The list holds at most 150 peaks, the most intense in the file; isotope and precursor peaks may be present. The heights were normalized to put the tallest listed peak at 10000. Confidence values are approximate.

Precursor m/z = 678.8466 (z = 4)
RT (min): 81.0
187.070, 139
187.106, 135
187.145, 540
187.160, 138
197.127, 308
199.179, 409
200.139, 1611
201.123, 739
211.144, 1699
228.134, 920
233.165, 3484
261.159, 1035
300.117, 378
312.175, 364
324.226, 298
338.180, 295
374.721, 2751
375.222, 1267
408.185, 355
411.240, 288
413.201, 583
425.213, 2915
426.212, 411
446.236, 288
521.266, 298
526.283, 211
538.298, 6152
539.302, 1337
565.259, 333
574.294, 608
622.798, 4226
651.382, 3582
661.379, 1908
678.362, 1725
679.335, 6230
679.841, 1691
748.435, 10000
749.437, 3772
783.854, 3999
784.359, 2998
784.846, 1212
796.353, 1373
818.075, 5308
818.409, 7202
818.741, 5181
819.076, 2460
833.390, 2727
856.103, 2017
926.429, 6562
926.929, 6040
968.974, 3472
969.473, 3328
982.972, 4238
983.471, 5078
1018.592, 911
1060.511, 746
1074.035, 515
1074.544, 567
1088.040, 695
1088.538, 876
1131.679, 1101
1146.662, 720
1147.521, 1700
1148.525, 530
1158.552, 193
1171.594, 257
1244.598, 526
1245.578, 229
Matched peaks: y2 +YR (338.18) | y3 +S (425.21) | y4 +I (538.30) | y5 +L (651.38) | y6 +P (748.44) | y6^2 (374.72) | y9 +VWL (1146.66) | y19^3 (818.08) | b2 +FL (261.16) | b12^2 (783.85) | b13^2 +V (833.39) | b14^2 +W (926.43) | b15^2 +L (982.97) | b17^2 +PL (1088.04) | y3-17 (408.19) | y4-17 (521.27) | a2 (233.17) | internal-IS (201.12) | internal-LP (211.14) | internal-LPL (324.23) | y6^2 iso1 (375.22) | y4 iso1 (539.30) | y6 iso1 (749.44) | b12^2 iso1 (784.36) | y19^3 iso1 (818.41) | y19^3 iso2 (818.74) | y19^3 iso3 (819.08) | b14^2 iso1 (926.93) | b15^2 iso1 (983.47) | b17^2 iso1 (1088.54)
Best candidate: FLTEQMMERREDVWLPLISYR (confidence 90%)
Mods: none
Molecular formula: C122H190N32O34S2
Monoisotopic mass: 2711.3564 Da
Mass error: +0.3 ppm
Matched intensity: 69%
Bond coverage: 9 of 20
Protein: Cohesin subunit SA-1 (Stag1, Q9D3E6)
Protein positions: 1029-1049
Taxon: Mus musculus
Measured neutral mass: 2711.357 Da
Order taken from the database: F1-L2, T3-D12, Y20-R21

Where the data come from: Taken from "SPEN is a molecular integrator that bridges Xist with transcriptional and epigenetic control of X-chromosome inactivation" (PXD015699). Material from Mus musculus was analysed. Conditions of this sample: material: nuclear extract; extract: GFP-trap immunoprecipitate. Peptides were generated by digestion with trypsin. The peptide ions were fragmented by HCD; the mass spectrometer was Q Exactive HF-X.